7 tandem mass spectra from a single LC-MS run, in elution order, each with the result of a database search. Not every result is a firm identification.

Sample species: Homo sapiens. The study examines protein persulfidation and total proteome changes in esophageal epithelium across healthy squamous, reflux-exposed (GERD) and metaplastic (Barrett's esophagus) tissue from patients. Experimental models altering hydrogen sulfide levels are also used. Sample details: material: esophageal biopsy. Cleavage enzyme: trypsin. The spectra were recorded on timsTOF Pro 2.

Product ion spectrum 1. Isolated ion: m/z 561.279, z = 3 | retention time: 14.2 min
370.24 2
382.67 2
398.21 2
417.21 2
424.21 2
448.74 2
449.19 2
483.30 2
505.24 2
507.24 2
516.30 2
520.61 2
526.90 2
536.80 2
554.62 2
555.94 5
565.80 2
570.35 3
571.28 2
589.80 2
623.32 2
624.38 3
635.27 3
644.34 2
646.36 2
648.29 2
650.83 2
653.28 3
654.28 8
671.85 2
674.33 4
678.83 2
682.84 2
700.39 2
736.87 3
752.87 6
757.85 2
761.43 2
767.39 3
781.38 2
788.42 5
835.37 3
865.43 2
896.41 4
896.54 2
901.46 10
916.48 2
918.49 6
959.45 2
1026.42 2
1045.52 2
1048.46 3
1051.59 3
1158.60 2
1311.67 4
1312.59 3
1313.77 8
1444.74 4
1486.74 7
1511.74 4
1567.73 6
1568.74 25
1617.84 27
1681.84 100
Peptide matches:
1. LGGK[Methyl]LSSEDKETM[Oxidation]EK | 0.85
Modified residues: methylation on K4 and oxidation on M13
Explained intensity: 19%
Taxon: Homo sapiens
Peak identities:
370.24 2 b4
382.67 2 y6-NH3++
398.21 2 ?
417.21 2 ?
424.21 2 ?
448.74 2 ?
449.19 2 ?
483.30 2 ?
505.24 2 ?
507.24 2 ?
516.30 2 ?
520.61 2 ?
526.90 2 ?
536.80 2 ?
554.62 2 ?
555.94 5 ?
565.80 2 ?
570.35 3 b6
571.28 2 b11-NH3++
589.80 2 ?
623.32 2 ?
624.38 3 ?
635.27 3 y5-H2O
644.34 2 ?
646.36 2 ?
648.29 2 y11-NH3++
650.83 2 ?
653.28 3 y5
654.28 8 ?
671.85 2 ?
674.33 4 ?
678.83 2 ?
682.84 2 ?
700.39 2 ?
736.87 3 ?
752.87 6 ?
757.85 2 ?
761.43 2 ?
767.39 3 ?
781.38 2 y6
788.42 5 ?
835.37 3 ?
865.43 2 ?
896.41 4 y7
896.54 2 ?
901.46 10 b9
916.48 2 ?
918.49 6 ?
959.45 2 ?
1026.42 2 ?
1045.52 2 ?
1048.46 3 ?
1051.59 3 ?
1158.60 2 b11
1311.67 4 ?
1312.59 3 y11
1313.77 8 ?
1444.74 4 ?
1486.74 7 ?
1511.74 4 ?
1567.73 6 ?
1568.74 25 y14
1617.84 27 ?
1681.84 100 ?

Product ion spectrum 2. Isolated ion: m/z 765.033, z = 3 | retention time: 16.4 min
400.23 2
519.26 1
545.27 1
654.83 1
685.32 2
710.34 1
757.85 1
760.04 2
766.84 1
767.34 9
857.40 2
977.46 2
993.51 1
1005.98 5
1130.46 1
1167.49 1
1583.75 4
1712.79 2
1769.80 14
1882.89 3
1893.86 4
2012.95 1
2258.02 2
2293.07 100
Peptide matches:
1. GPQGALGEP[Oxidation]GKQGSRGDP[Oxidation]GDAGPR | 0.35
Peak identities:
400.23 2 y4
519.26 1 ?
545.27 1 ?
654.83 1 ?
685.32 2 y7
710.34 1 b8
757.85 1 ?
760.04 2 ?
766.84 1 ?
767.34 9 ?
857.40 2 ?
977.46 2 y20++
993.51 1 ?
1005.98 5 y21++
1130.46 1 ?
1167.49 1 ?
1583.75 4 y16
1712.79 2 y17
1769.80 14 y18
1882.89 3 y19
1893.86 4 b20
2012.95 1 ?
2258.02 2 ?
2293.07 100 precursor

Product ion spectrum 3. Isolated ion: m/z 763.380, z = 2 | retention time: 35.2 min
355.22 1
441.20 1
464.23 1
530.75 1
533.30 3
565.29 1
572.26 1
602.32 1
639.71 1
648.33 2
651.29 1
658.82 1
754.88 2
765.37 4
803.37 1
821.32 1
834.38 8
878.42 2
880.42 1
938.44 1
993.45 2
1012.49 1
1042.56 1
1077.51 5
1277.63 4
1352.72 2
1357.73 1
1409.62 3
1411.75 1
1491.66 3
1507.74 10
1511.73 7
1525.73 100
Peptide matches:
1. FTSLDKGEN[Deamidated]GTLSR | 0.80
Peak identities:
355.22 1 ?
441.20 1 ?
464.23 1 ?
530.75 1 y10-NH3++
533.30 3 y5
565.29 1 ?
572.26 1 ?
602.32 1 ?
639.71 1 ?
648.33 2 y6
651.29 1 ?
658.82 1 ?
754.88 2 ?
765.37 4 ?
803.37 1 ?
821.32 1 ?
834.38 8 y8
878.42 2 b8
880.42 1 ?
938.44 1 ?
993.45 2 b9
1012.49 1 ?
1042.56 1 ?
1077.51 5 y10
1277.63 4 y12
1352.72 2 ?
1357.73 1 ?
1409.62 3 ?
1411.75 1 ?
1491.66 3 ?
1507.74 10 ?
1511.73 7 ?
1525.73 100 precursor

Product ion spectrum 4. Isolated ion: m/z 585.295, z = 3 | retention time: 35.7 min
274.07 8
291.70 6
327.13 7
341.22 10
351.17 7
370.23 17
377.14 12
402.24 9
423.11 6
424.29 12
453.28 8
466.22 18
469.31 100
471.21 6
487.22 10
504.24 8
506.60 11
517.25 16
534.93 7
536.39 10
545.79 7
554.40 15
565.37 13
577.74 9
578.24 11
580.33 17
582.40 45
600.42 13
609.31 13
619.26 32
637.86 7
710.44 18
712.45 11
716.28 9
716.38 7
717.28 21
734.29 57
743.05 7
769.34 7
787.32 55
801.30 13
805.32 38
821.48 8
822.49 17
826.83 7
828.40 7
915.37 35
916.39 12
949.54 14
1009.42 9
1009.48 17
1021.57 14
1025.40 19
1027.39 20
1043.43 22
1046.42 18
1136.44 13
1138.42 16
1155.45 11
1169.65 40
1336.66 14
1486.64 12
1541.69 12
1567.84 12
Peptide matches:
1. KIQVLQQ[Ammonia-loss]QADDAEER | 0.65
2. KIQVLQQQ[Ammonia-loss]ADDAEER | 0.05
Positional isomers that this scan does not fully resolve.
Peak identities (top candidate):
274.07 8 ?
291.70 6 b5++
327.13 7 ?
341.22 10 int(IQV)
351.17 7 ?
370.23 17 ?
377.14 12 ?
402.24 9 b7-H2O++
423.11 6 ?
424.29 12 ?
453.28 8 ?
466.22 18 ?
469.31 100 b4
471.21 6 ?
487.22 10 y4-NH3
504.24 8 y4
506.60 11 ?
517.25 16 ?
534.93 7 ?
536.39 10 ?
545.79 7 ?
554.40 15 a5
565.37 13 b5-NH3
577.74 9 y10-H2O++
578.24 11 y10-NH3++
580.33 17 ?
582.40 45 b5
600.42 13 ?
609.31 13 ?
619.26 32 y5
637.86 7 ?
710.44 18 b6
712.45 11 ?
716.28 9 y6-H2O
716.38 7 ?
717.28 21 ?
734.29 57 y6
743.05 7 ?
769.34 7 ?
787.32 55 y7-H2O
801.30 13 ?
805.32 38 y7
821.48 8 b7
822.49 17 ?
826.83 7 ?
828.40 7 ?
915.37 35 y8-H2O
916.39 12 ?
949.54 14 b8
1009.42 9 ?
1009.48 17 ?
1021.57 14 ?
1025.40 19 ?
1027.39 20 y9-NH3
1043.43 22 ?
1046.42 18 ?
1136.44 13 ?
1138.42 16 ?
1155.45 11 y10-NH3
1169.65 40 ?
1336.66 14 ?
1486.64 12 ?
1541.69 12 ?
1567.84 12 ?

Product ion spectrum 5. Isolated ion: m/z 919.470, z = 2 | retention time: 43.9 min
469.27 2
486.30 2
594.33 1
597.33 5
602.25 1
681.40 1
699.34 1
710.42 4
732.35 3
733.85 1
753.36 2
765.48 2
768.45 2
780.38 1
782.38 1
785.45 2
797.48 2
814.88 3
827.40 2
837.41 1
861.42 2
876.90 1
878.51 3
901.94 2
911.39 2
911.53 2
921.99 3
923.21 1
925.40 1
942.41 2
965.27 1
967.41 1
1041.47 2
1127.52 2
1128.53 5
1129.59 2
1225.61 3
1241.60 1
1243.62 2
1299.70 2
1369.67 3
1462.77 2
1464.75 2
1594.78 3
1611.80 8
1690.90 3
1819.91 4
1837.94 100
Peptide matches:
1. VQQLQISVDQH[Oxidation]GDNLK | 0.35
Peak identities:
469.27 2 b4
486.30 2 ?
594.33 1 ?
597.33 5 b5
602.25 1 ?
681.40 1 ?
699.34 1 y6
710.42 4 b6
732.35 3 ?
733.85 1 ?
753.36 2 ?
765.48 2 ?
768.45 2 ?
780.38 1 ?
782.38 1 ?
785.45 2 ?
797.48 2 ?
814.88 3 ?
827.40 2 y7
837.41 1 b15-H2O++
861.42 2 y15-NH3++
876.90 1 ?
878.51 3 b8-H2O
901.94 2 ?
911.39 2 ?
911.53 2 ?
921.99 3 ?
923.21 1 ?
925.40 1 y8-NH3
942.41 2 y8
965.27 1 ?
967.41 1 ?
1041.47 2 y9
1127.52 2 ?
1128.53 5 y10
1129.59 2 ?
1225.61 3 ?
1241.60 1 y11
1243.62 2 ?
1299.70 2 ?
1369.67 3 y12
1462.77 2 ?
1464.75 2 y13-H2O
1594.78 3 ?
1611.80 8 ?
1690.90 3 ?
1819.91 4 ?
1837.94 100 precursor

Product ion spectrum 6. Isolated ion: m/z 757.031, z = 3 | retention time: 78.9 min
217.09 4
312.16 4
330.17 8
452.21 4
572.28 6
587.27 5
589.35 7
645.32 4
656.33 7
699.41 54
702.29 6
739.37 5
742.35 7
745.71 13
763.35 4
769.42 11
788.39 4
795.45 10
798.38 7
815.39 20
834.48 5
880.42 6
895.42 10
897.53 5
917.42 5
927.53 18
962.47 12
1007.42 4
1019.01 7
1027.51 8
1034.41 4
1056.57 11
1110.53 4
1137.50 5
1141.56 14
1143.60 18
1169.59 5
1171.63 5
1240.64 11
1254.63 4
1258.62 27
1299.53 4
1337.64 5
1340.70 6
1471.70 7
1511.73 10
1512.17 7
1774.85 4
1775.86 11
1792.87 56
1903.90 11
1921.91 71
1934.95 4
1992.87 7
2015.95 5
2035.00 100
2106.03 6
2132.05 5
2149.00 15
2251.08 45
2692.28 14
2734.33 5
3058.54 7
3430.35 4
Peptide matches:
1. MTITEQKYEGEYRYVNSR with an M+2 precursor | 0.35
Peak identities:
217.09 4 ?
312.16 4 ?
330.17 8 ?
452.21 4 ?
572.28 6 y9++
587.27 5 ?
589.35 7 ?
645.32 4 ?
656.33 7 ?
699.41 54 ?
702.29 6 ?
739.37 5 ?
742.35 7 ?
745.71 13 ?
763.35 4 ?
769.42 11 ?
788.39 4 ?
795.45 10 ?
798.38 7 ?
815.39 20 b13++
834.48 5 ?
880.42 6 ?
895.42 10 ?
897.53 5 ?
917.42 5 ?
927.53 18 ?
962.47 12 ?
1007.42 4 ?
1019.01 7 ?
1027.51 8 ?
1034.41 4 ?
1056.57 11 ?
1110.53 4 ?
1137.50 5 ?
1141.56 14 ?
1143.60 18 ?
1169.59 5 ?
1171.63 5 ?
1240.64 11 ?
1254.63 4 ?
1258.62 27 ?
1299.53 4 ?
1337.64 5 ?
1340.70 6 ?
1471.70 7 ?
1511.73 10 ?
1512.17 7 ?
1774.85 4 ?
1775.86 11 ?
1792.87 56 ?
1903.90 11 y15-H2O
1921.91 71 y15
1934.95 4 ?
1992.87 7 ?
2015.95 5 ?
2035.00 100 y16
2106.03 6 ?
2132.05 5 ?
2149.00 15 ?
2251.08 45 ?
2692.28 14 ?
2734.33 5 ?
3058.54 7 ?
3430.35 4 ?

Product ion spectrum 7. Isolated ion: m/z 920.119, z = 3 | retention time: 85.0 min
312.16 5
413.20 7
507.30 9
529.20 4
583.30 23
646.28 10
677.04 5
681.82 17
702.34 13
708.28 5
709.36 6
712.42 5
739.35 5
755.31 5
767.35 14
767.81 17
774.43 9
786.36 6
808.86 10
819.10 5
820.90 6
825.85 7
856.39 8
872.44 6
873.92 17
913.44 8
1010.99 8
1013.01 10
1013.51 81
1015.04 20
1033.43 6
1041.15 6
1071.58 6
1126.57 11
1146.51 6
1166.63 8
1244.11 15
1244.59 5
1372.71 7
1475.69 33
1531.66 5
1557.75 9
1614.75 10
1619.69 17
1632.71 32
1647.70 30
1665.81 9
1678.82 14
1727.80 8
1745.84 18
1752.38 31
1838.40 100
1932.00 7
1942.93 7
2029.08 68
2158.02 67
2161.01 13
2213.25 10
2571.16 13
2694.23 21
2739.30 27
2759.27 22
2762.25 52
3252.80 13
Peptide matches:
1. VATPVDWKDGDSVM[Dioxidation]VLPTIPEEEAK | 0.35
Peak identities:
312.16 5 int(PVD)
413.20 7 ?
507.30 9 ?
529.20 4 ?
583.30 23 b6
646.28 10 ?
677.04 5 ?
681.82 17 ?
702.34 13 y6
708.28 5 ?
709.36 6 ?
712.42 5 ?
739.35 5 ?
755.31 5 ?
767.35 14 b14++
767.81 17 ?
774.43 9 ?
786.36 6 ?
808.86 10 ?
819.10 5 ?
820.90 6 ?
825.85 7 ?
856.39 8 ?
872.44 6 ?
873.92 17 y16++
913.44 8 b17-NH3++
1010.99 8 ?
1013.01 10 ?
1013.51 81 y9
1015.04 20 ?
1033.43 6 ?
1041.15 6 ?
1071.58 6 ?
1126.57 11 ?
1146.51 6 ?
1166.63 8 ?
1244.11 15 y22++
1244.59 5 ?
1372.71 7 ?
1475.69 33 ?
1531.66 5 ?
1557.75 9 y14-NH3
1614.75 10 b15-H2O
1619.69 17 ?
1632.71 32 ?
1647.70 30 ?
1665.81 9 ?
1678.82 14 ?
1727.80 8 b16-H2O
1745.84 18 b16
1752.38 31 ?
1838.40 100 ?
1932.00 7 ?
1942.93 7 ?
2029.08 68 ?
2158.02 67 y19-H2O
2161.01 13 ?
2213.25 10 ?
2571.16 13 ?
2694.23 21 ?
2739.30 27 ?
2759.27 22 ?
2762.25 52 ?
3252.80 13 ?